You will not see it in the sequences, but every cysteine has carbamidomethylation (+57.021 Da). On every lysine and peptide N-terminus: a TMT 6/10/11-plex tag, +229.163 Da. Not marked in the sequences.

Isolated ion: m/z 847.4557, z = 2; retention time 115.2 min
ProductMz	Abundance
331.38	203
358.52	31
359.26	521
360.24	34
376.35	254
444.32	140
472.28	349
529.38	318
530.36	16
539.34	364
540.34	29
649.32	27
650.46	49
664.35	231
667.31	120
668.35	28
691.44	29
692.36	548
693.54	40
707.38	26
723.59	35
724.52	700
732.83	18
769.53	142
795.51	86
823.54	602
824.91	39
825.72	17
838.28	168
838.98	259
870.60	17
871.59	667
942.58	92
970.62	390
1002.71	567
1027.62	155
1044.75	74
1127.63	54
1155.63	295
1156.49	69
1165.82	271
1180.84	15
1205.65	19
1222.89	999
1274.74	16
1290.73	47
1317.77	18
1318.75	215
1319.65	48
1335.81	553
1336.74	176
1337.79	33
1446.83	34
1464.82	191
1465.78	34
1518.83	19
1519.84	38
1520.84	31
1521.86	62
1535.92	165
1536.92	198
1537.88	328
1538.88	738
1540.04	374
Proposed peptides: {"EIGYMFGQYK": 0.99}
Molecular formula: C74[13C]8H122N14[15N]2O20S
Monoisotopic mass: 1692.8951 Da
Backbone bonds with an ion: 9 of 9
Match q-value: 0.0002
Observed mass: 1692.897 Da
Order not shown by the fragments: none
Peaks accounted for: y1 = 376.35; y2 = 539.34; y3 = 667.31; y4 = 724.52; y5 = 871.59; y6 = 1002.71; y7 = 1165.82; y8 = 1222.89; y9 = 1335.81; b1 = 359.26; b2 = 472.28; b3 = 529.38; b4 = 692.36; b5 = 823.54; b6 = 970.62; b7 = 1027.62; b8 = 1155.63; b9 = 1318.75; y3-NH3 = 650.46; y8-NH3 = 1205.65; y9-H2O = 1317.77; a1 = 331.38; a2 = 444.32; a4 = 664.35; a5 = 795.51; a6 = 942.58; a8 = 1127.63; a9 = 1290.73; p-H2O^2+ = 838.28; b1 isotope = 360.24; b3 isotope = 530.36; y2 isotope = 540.34; b4 isotope = 693.54; b8 isotope = 1156.49; b9 isotope = 1319.65; y9 isotope = 1336.74

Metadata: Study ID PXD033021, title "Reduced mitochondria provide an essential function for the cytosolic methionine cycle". Species: Paratrimastix pyriformis. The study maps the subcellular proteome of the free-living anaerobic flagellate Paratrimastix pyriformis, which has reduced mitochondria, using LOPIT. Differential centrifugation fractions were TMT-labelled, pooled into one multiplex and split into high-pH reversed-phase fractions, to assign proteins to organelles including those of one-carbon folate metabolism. The sample: material: cells; tmt channels: differential centrifugation subcellular fractions (LOPIT). The peptides come from proteins digested with trypsin. Fragment spectra were generated by CID and measured on Orbitrap Fusion. MS2 resolution: low (0.5 m/z tolerance).